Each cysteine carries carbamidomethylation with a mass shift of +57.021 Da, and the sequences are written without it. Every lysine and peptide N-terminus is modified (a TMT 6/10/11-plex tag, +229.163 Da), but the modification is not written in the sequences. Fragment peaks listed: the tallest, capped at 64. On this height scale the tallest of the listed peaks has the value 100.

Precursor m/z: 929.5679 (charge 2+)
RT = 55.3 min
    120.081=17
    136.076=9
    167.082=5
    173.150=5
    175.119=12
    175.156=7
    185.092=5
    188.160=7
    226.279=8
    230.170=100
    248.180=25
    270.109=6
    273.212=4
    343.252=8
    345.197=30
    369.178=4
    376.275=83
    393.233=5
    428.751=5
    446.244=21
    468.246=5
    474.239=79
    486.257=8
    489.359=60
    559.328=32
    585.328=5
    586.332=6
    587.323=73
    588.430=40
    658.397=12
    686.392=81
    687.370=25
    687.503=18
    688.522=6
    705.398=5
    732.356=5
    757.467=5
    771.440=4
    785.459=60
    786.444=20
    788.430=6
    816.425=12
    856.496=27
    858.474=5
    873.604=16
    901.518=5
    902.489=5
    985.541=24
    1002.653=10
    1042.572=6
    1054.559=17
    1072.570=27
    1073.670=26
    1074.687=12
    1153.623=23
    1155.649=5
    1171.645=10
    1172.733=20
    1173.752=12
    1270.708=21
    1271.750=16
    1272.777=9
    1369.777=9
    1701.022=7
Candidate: DEIVVAESVVVIK
Confidence in the match: 0.65
Competing matches: DELVVAESVVVIK, probability 0.35
Precursor neutral mass: 1857.121 Da
Annotated peaks (best match):
whole tag 230.170
b1 345.197
y1 376.275
a2 446.244
b2 474.239
y2 489.359
a3 559.328
b3 587.323
y3 588.430
a4 658.397
b4 686.392
y12(2+) 757.467
b5 785.459
b6 856.496
y6 873.604
b7 985.541
b8-18 1054.559
b8 1072.570
y8 1073.670
b9-18 1153.623
b9 1171.645
y9 1172.733
b10 1270.708
b11 1369.777

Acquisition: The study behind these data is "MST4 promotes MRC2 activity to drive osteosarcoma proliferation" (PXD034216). Source organism: Homo sapiens. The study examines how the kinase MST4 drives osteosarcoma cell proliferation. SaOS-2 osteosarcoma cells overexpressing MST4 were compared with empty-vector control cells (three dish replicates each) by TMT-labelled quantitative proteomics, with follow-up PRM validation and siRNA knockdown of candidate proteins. Sample conditions: strain: SaOS-2; material: osteosarcoma cells; tmt mix: MST4 overexpression and empty vector control, three replicates each. For digestion, trypsin was used. Mass spectrometer Orbitrap Fusion, fragmentation HCD.